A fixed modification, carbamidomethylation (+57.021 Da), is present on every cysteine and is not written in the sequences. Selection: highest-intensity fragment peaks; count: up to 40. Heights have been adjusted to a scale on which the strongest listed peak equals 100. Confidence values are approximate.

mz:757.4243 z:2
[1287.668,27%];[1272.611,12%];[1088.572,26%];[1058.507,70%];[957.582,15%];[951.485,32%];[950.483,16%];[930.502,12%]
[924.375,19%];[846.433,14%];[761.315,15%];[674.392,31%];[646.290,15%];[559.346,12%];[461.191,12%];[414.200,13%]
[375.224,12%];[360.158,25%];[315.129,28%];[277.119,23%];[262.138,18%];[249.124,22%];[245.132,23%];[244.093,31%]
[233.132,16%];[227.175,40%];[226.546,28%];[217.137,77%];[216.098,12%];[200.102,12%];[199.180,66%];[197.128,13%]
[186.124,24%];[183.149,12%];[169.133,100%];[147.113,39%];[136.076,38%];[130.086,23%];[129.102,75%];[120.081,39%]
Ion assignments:
129.10: y1-H2O
130.09: y1-NH3
147.11: y1
199.18: a2
227.18: b2
262.14: y2
375.22: y3
559.35: y5
930.50: y8
1088.57: y10
1287.67: y12
Shortlist:
1) IIAQSANWAAILDK	0.99
Theoretical neutral mass: 1512.8300 Da | Error: +2.7 ppm | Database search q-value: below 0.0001 | Species: Fervidobacterium pennivorans | Precursor neutral mass: 1512.834 Da | Specificity: one end was not made by the enzyme

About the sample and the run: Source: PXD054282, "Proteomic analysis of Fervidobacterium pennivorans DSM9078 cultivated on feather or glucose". Derived from Fervidobacterium pennivorans DSM 9078. Experimental condition: strain: DSM 9078; genome: CP003260. For digestion, trypsin was used. The instrument in this experiment was Orbitrap Exploris 480.